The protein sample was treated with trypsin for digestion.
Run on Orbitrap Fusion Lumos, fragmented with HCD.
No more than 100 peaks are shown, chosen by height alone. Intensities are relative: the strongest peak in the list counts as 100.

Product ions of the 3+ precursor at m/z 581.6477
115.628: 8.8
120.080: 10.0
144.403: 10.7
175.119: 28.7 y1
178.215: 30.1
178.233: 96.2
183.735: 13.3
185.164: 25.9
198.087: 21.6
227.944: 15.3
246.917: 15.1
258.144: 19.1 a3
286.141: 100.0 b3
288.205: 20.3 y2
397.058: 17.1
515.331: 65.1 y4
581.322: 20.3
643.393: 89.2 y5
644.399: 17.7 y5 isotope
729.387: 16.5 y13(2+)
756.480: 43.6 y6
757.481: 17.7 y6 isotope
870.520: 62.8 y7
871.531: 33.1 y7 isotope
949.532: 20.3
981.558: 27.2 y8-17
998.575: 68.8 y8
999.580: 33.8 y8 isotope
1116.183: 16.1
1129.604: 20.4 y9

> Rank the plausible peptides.
GDILGSAMQNLQNLLR
Confidence in the match: firm

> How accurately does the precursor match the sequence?
The m/z should be 581.6454 in theory, so the error is +3.9 ppm.